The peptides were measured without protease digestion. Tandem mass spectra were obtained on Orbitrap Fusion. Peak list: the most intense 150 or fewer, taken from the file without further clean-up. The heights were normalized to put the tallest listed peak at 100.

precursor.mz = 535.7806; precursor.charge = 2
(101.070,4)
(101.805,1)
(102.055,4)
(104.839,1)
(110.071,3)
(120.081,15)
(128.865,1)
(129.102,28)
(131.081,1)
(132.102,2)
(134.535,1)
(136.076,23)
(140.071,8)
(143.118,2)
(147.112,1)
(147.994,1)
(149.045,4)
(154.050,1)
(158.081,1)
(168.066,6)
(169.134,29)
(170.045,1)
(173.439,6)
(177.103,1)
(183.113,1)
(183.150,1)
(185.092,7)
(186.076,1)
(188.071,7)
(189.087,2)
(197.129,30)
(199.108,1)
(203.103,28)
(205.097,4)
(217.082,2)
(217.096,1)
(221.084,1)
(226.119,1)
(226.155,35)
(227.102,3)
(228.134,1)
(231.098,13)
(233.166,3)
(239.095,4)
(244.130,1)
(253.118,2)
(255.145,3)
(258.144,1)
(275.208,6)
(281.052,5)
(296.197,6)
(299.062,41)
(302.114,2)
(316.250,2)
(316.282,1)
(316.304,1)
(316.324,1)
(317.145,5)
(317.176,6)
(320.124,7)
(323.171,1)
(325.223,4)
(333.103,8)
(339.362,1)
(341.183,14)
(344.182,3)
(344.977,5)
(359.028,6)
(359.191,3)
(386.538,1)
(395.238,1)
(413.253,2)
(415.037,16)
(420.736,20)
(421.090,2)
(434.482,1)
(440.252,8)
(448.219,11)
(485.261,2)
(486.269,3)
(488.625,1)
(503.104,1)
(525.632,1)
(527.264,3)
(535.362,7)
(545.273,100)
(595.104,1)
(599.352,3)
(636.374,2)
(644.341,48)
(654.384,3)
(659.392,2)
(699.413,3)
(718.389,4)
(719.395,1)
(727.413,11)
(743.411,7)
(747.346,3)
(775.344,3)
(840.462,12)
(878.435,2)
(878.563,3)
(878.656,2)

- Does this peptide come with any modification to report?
  Nope.

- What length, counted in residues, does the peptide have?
  Peptide length = 9 residues.

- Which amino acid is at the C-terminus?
  That is tryptophan (W).

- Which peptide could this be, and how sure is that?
  TEPVVPKDW (99%)

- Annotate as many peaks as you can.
  102.055 immonium E | 203.103 a2 | 205.097 y1 | 231.098 b2 | 296.197 internal PVV | 302.114 y2-H2O | 320.124 y2 | 325.223 internal VPK | 341.183 internal PKD | 420.736 y7 2+ | 440.252 internal VPKD | 448.219 y3 | 485.261 y8 2+ | 527.264 p-NH3 2+ | 545.273 y4 | 636.374 internal PVVPKD | 644.341 y5 | 743.411 y6 | 840.462 y7